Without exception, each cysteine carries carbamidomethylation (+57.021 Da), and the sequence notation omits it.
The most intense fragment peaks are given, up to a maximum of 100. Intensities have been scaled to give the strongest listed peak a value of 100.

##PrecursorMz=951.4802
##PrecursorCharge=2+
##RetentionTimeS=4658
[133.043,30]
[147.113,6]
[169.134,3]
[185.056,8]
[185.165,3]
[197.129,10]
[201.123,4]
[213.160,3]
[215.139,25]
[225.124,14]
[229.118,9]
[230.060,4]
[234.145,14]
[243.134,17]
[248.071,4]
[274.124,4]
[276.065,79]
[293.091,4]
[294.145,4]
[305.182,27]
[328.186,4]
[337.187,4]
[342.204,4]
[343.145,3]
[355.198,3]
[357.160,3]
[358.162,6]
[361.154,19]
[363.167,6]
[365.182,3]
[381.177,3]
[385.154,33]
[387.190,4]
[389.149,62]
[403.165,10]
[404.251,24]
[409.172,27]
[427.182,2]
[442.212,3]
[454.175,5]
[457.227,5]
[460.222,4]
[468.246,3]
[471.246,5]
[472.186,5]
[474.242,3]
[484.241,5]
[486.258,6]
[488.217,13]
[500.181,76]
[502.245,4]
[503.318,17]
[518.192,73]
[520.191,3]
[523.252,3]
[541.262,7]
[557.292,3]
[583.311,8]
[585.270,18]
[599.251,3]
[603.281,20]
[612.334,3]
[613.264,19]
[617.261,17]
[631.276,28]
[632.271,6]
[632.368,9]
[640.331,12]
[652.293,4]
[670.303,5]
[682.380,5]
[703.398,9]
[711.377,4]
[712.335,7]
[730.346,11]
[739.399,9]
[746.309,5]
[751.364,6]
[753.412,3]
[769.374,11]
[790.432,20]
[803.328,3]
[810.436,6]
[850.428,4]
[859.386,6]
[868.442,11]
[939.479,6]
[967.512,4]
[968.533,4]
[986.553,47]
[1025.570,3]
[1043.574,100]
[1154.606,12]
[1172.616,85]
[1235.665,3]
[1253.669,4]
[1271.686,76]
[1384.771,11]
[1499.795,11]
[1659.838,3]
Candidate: EICDIVEGPVSAEVVASK
Probability: 99%
PTMs: only the fixed ones | Elemental formula: C81H136N20O30S | Calculated monoisotopic mass: 1900.9452 Da | Error: +0.3 ppm | Intensity explained: 78% | Bond coverage: 15 of 17 | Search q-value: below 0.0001 | Measured neutral mass: 1900.946 Da | Stretches of unproven order: E1-I2, P9-V10
Assignments: 133.043 [imm C(cam)], 147.113 [y1], 169.134 [int. PV-CO], 185.165 [int. IV-CO], 197.129 [int. PV], 201.123 [int. DI-CO], 213.160 [int. IV], 215.139 [a2], 225.124 [b2-H2O], 229.118 [int. DI], 234.145 [y2], 243.134 [b2], 248.071 [int. CD-CO], 274.124 [int. IC], 276.065 [int. CD], 305.182 [y3], 328.186 [int. DIV], 342.204 [int. IVE], 355.198 [int. PVSA], 385.154 [b3-H2O], 387.190 [int. VSAE], 389.149 [int. ICD], 403.165 [b3], 404.251 [y4], 457.227 [int. DIVE], 484.241 [int. PVSAE], 488.217 [int. CDIV], 500.181 [b4-H2O], 503.318 [y5], 518.192 [b4], 583.311 [int. PVSAEV], 603.281 [a5], 613.264 [b5-H2O], 631.276 [b5], 632.368 [y6], 703.398 [y7], 712.335 [b6-H2O], 730.346 [b6], 790.432 [y8], 859.386 [b7], 986.553 [y10], 1025.570 [y11-H2O], 1043.574 [y11], 1154.606 [y12-H2O], 1172.616 [y12], 1253.669 [y13-H2O], 1271.686 [y13], 1384.771 [y14], 1499.795 [y15], 1659.838 [y16]

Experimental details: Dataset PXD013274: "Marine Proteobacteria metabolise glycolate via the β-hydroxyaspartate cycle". The sample was sourced from Paracoccus denitrificans PD1222. The protease here was trypsin. MS/MS acquired on Q Exactive.